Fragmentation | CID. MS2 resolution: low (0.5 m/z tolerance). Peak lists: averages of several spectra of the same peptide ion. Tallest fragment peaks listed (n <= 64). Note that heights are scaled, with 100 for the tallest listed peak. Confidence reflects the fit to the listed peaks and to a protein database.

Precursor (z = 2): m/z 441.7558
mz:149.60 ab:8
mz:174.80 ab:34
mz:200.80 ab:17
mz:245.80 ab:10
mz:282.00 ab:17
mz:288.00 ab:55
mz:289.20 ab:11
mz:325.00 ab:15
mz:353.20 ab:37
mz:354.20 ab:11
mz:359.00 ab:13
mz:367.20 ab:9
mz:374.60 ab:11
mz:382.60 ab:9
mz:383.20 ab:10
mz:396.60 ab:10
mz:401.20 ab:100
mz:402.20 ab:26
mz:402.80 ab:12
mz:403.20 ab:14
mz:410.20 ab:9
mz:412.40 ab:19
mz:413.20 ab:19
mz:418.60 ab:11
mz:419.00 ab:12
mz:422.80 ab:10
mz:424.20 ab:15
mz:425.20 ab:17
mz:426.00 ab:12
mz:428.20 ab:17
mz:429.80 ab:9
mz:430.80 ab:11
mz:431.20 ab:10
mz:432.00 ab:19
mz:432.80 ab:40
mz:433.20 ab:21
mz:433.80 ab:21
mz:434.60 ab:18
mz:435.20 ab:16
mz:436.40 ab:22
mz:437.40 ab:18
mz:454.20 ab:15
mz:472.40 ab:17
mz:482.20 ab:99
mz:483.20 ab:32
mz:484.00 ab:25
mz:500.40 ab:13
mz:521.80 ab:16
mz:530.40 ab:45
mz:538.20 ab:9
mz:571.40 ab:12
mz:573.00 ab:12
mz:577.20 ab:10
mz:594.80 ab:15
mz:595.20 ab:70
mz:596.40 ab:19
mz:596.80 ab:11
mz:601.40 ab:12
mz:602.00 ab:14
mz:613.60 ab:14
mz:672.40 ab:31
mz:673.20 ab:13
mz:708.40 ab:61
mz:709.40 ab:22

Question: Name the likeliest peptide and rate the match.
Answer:
1. E[Glu->pyro-Glu]GIAELLR - strong, 95%

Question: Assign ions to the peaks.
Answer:
mz,ion
174.80,y1
282.00,b3
288.00,y2
353.20,b4
354.20,b4 isotope
383.20,y3-H2O
401.20,y3
402.20,y3 isotope
432.80,precursor-H2O 2+
482.20,b5
483.20,b5 isotope
530.40,y4
577.20,b6-H2O
595.20,b6
601.40,y5
708.40,b7
709.40,b7 isotope

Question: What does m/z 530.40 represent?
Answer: m/z 530.40, ion y4, the last 4 residues (ELLR), charge 1+.